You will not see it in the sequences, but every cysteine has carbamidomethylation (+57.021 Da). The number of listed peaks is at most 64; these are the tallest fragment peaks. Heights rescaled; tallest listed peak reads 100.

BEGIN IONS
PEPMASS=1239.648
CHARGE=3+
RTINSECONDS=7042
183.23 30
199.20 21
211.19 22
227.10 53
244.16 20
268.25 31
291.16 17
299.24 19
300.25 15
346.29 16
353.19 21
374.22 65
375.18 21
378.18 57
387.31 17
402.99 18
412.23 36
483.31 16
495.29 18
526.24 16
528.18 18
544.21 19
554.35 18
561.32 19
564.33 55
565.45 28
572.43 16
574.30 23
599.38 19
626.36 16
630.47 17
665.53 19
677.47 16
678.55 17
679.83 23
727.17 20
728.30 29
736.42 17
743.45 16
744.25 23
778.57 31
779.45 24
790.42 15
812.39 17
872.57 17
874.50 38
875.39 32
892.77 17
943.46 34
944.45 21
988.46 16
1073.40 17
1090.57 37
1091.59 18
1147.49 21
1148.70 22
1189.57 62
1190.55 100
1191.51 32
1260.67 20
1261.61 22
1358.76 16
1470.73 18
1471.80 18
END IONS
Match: KASQNTIEAFGPLLPEFLGGSADLAPSNLTLWSGSK
Probability correct: 0.90
Other candidates: none
Formula: C168H262N42O53 | Explained intensity: 32% | Backbone bonds with an ion: 12 of 35 | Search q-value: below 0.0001 | Precursor neutral mass: 3715.922 Da | Residues the ladder does not order: K1-I7, E8-A9, P12-L13, L14-L24, P26-L29, G34-K36
Ions assigned: 291.16 is y3 | 378.18 is y4 | 564.33 is y5 | 574.30 is b11²⁺ | 677.47 is y6 | 679.83 is b13²⁺ | 743.45 is b7 | 778.57 is y7 | 874.50 is y8-NH3 | 943.46 is b9 | 944.45 is b9 M+1 | 988.46 is y9-NH3 | 1090.57 is b10 | 1091.59 is b10 M+1 | 1147.49 is b11 | 1189.57 is y11 | 1260.67 is y12 | 1471.80 is y14-NH3

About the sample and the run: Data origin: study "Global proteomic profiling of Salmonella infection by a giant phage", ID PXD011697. The analysed material came from Salmonella phage SPN3US. Sample conditions: material: cells; medium: M9CA medium with glucose. The proteins were cleaved with trypsin. Run on Orbitrap Fusion Lumos. Fragments were measured at unit resolution, so match them within 0.5 m/z.